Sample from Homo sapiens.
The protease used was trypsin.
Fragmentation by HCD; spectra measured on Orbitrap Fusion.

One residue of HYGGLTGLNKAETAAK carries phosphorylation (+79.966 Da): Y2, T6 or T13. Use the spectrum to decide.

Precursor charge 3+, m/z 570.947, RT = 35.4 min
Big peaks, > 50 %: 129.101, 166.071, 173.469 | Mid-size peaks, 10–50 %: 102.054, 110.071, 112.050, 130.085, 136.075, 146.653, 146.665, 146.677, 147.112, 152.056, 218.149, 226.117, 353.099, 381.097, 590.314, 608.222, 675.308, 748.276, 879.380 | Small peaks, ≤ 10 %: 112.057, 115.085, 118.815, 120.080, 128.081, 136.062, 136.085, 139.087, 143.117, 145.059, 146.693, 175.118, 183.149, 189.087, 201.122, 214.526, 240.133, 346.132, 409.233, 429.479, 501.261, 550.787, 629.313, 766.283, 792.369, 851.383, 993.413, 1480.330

Assigned site Y2: HY[+79.9663]GGLTGLNKAETAAK. Localization to Y2 is in line with b2+ at 381.097 and b5+ at 608.222; localization to T6 is not. Checked against b2+ at 381.097, y6+ at 590.314 and b8+ at 879.380: Y2 fits, no fit for T13.

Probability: 99%
Peak labels:
y1+ 147.11
y2+ 218.15
y6+ 590.31
b2+ 381.10
b5+ 608.22
b7+ 766.28
b8+ 879.38
b9+ 993.41
y1-H2O+ 129.10
y1-NH3+ 130.09
y2-NH3+ 201.12
y5-H2O+ 501.26
b6-H2O++ 346.13
b7-H2O+ 748.28
a2+ 353.10
a8+ 851.38
immonium E 102.05
immonium H 110.07
immonium Y 136.08